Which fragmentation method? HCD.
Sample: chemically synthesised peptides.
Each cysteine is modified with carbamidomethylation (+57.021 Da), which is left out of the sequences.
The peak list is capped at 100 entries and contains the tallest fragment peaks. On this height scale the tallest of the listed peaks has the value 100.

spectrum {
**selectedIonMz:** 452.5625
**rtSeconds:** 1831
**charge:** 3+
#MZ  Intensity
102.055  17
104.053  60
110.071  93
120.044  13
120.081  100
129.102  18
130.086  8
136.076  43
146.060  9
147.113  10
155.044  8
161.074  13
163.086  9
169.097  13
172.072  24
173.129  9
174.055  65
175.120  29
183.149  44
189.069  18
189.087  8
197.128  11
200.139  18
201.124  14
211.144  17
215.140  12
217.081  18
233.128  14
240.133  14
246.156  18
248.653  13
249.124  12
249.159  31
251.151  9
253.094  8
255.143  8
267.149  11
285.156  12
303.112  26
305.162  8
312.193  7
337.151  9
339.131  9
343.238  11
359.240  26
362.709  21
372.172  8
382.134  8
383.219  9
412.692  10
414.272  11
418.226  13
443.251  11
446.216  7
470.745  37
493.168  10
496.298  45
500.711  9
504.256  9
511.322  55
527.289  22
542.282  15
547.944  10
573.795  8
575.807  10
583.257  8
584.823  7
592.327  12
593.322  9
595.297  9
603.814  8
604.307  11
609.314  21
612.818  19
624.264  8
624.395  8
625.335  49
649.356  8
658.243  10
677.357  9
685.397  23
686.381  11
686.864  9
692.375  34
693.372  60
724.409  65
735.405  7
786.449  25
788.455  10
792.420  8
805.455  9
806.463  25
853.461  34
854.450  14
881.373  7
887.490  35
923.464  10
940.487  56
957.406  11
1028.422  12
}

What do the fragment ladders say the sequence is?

The 3+ precursor ion, m/z 452.5625, has neutral mass 1354.666 Da.

y series, reading in from the C-terminus, initial value water plus a proton (19.018):
y1 175.120: +156.102 = R
y2 246.156: +71.036 = A
y3 359.240: +113.084 = L/I
y4 496.298: +137.058 = H
y5 625.335: +129.037 = E
y6 724.409: +99.074 = V
y7 853.461: +129.052 = E
y8 940.487: +87.026 = S
Spacing between the final y ion and MH+: 415.19 = a gap that this step does not resolve

b series, N-terminal residue first, counted from a proton (1.007):
b2 189.069: +188.062 = a gap that may be G + M, or S + T (this step gives no order)
b3 303.112: +114.043 = N

Given the precursor mass, the b ion at 303.112 and the y ion at 940.487 break bonds that are 113.08 apart: L/I

Together the steps give <188.062>NLSEVEHLAR, with each open stretch written as its mass. L stands for leucine or isoleucine, which have the same mass.

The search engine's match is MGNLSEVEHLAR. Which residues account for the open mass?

188.062 Da is MG, whose residues add up to 188.062.
Peptide mass: 1354.666 Da (calculated).

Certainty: 0.99
Peaks accounted for: 102.055 -> imm E, 104.053 -> imm M, 110.071 -> imm H, 161.074 -> a2, 175.120 -> y1, 189.069 -> b2, 246.156 -> y2, 248.653 -> y4^2+, 285.156 -> GNL internal, 303.112 -> b3, 359.240 -> y3, 362.709 -> y6^2+, 418.226 -> y7-18^2+, 470.745 -> y8^2+, 496.298 -> y4, 527.289 -> y9^2+, 603.814 -> y11-18^2+, 604.307 -> y11-17^2+, 612.818 -> y11^2+, 625.335 -> y5, 724.409 -> y6, 853.461 -> y7, 923.464 -> y8-17, 940.487 -> y8